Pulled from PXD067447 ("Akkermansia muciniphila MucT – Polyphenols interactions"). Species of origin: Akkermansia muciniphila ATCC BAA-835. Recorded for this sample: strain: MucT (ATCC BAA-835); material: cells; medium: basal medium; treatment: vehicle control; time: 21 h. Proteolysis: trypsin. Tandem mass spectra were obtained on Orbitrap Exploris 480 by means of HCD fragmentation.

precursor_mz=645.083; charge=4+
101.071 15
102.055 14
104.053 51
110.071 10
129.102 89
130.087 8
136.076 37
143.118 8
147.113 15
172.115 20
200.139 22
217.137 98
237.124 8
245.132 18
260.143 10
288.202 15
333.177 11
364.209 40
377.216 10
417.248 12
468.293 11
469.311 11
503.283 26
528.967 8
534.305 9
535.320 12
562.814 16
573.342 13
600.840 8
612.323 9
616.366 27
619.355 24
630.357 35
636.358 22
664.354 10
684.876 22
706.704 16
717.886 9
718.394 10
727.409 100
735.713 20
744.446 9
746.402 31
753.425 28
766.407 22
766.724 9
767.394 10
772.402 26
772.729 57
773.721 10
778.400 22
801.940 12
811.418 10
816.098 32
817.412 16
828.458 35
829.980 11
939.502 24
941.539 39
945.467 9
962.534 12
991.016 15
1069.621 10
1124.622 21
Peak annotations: 147.113 is y1 +K, 333.177 is y3 +GE, 503.283 is y5 +GL, 616.366 is y6 +L, 753.425 is y7 +H, 377.216 is y7++, 939.502 is y8 +W, 534.305 is y9++ +K, 1124.622 is y10 +G, 562.814 is y10++, 619.355 is y11++ +I, 684.876 is y12++ +M, 766.407 is y13++ +Y, 991.016 is y17++, 706.704 is y18+++ +H, 735.713 is y19+++ +S, 778.400 is y20+++ +Q, 816.098 is y21+++ +L, 612.323 is y21++++, 245.132 is b2 +ML, 945.467 is b8, 129.102 is y1-H2O, 130.087 is y1-NH3, 217.137 is a2, 101.071 is Q immonium, 102.055 is E immonium, 104.053 is M immonium, 110.071 is H immonium, 136.076 is Y immonium
Possible sequences:
* MLQSHGYKTYMIGKWHLGLGEK | 99%
Molecular formula: C118H181N31O30S2; Monoisotopic mass: 2576.3032 Da; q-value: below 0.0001; Taxon: Akkermansia muciniphila; Residues whose order the peaks leave open: G6-K8, G18-L19, G20-E21